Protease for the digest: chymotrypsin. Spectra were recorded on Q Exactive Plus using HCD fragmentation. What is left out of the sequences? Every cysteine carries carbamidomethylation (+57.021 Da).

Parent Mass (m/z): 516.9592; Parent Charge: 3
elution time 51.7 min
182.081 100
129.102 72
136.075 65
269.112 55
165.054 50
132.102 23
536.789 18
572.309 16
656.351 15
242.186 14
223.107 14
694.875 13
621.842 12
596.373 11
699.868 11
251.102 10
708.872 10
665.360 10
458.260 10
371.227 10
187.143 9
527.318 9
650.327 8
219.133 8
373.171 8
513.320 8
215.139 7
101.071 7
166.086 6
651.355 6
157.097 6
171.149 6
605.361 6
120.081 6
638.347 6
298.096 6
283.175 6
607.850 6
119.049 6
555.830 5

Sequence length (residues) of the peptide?
A total of 15 residues.

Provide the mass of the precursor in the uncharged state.
Using (m/z − 1.00728) × 3, the mass is 1547.856 Da.

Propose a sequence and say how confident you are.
{"LKESPGKTLVVGASY": "firm, 98%"}

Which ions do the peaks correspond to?
129.102	internal VG-CO
136.075	immonium Y
157.097	internal VG
182.081	y1
187.143	internal TL-CO
215.139	internal TL
242.186	b2
251.102	y2-H2O
269.112	y2
283.175	internal PGK
371.227	b3
458.260	b4
527.318	b10++
596.373	internal PGKTLV
605.361	b12++

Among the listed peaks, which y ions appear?
y1 and y2.

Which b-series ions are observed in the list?
b2, b3, b4, b10 and b12.

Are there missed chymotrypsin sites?
2 found, after L1 and L9.